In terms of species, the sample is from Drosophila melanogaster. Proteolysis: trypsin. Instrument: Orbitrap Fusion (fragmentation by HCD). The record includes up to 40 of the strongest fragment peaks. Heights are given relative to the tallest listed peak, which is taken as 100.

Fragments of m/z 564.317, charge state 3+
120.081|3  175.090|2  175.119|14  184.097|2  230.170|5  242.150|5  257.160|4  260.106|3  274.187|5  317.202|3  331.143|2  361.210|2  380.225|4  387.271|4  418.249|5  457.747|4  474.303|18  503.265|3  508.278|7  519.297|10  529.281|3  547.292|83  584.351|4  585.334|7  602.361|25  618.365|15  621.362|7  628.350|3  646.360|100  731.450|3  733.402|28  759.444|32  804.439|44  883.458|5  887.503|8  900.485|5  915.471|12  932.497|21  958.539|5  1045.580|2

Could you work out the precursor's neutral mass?
In daltons, 1689.929, from (m/z − 1.00728) × 3.

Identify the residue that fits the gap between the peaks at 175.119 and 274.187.
Peak-to-peak difference 99.068; matches valine (V), residue mass 99.068.

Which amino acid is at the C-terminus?
R (arginine).

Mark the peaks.
175.119 y1
274.187 y2
387.271 y3
474.303 y4
602.361 y5
733.402 y6
804.439 y7
932.497 y8
1045.580 y9
317.202 b1
418.249 b2
547.292 b3
646.360 b4
759.444 b5
887.503 b6
958.539 b7
257.160 y2-17
584.351 y5-18
585.334 y5-17
915.471 y8-17
457.747 y8-18^2
529.281 b3-18
628.350 b4-18
519.297 a3
618.365 a4
731.450 a5
242.150 int LQ
260.106 int MQ
331.143 int QAM
230.170 tag ion

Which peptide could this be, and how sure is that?
(tmt)-STEVLQAMQSLVR (confidence 0.99)

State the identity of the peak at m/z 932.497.
That peak, m/z 932.497, is y8: the last 8 residues (QAMQSLVR), charge 1+.

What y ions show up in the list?
y1, y2, y3, y4, y5, y6, y7, y8 and y9.

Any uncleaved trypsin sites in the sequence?
Count: 0.